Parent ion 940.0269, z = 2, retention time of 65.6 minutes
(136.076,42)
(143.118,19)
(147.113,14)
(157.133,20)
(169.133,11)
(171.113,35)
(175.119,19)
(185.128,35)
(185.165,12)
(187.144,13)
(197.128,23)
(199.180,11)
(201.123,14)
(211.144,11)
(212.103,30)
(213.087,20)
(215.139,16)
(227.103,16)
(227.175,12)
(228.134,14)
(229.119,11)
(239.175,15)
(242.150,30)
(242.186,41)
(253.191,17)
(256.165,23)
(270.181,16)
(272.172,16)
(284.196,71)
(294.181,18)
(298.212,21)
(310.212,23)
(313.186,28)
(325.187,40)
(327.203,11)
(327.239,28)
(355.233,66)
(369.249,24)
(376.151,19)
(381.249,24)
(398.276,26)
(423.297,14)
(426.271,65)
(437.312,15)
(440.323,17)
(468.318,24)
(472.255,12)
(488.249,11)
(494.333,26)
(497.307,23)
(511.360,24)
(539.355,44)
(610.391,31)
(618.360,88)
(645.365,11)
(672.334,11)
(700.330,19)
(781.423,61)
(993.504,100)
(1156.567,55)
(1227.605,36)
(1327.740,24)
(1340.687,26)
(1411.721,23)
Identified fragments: 147.11: y1 +K, 294.18: y2 +F, 618.36: y5 +PNL, 781.42: y6 +Y, 993.50: y8 +PD, 1156.57: y9 +Y, 1227.61: y10 +A, 1340.69: y11 +L, 1411.72: y12 +A, 171.11: b2 +GI, 284.20: b3 +L, 355.23: b4 +A, 468.32: b5 +L, 539.36: b6 +A, 488.25: y8-H2O^2+, 143.12: a2, 327.24: a4, 440.32: a5, 511.36: a6, 157.13: LA-CO internal, 185.13: LA internal, 199.18: IL-CO internal, 212.10: PN internal, 213.09: PD internal, 227.18: IL internal, 228.13: NL internal, 256.17: ALA internal, 298.21: ILA internal, 325.19: PNL internal, 369.25: LALA internal, 376.15: YPD internal, 472.26: PNLF internal, 700.33: PDYPNL internal, 136.08: Imm-Y
What it could be:
#1 GILALALAYPDYPNLFK (confidence 0.99)
Precursor mass error: +5.4 ppm | Bond coverage: 12 of 16 | Measured neutral mass: 1878.039 Da | Order not fixed by the main ion series: G1-I2, P10-D11, P13-L15

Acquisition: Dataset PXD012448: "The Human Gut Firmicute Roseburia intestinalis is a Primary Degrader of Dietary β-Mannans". Sample from Roseburia intestinalis L1-82. Sample details: strain: L1-82; genome: PRJNA30005; medium: YCFA with 0.5% glucose; time: mid-exponential phase. The peptides result from digestion with trypsin. The measurements used Q Exactive as the mass spectrometer and HCD for fragmentation.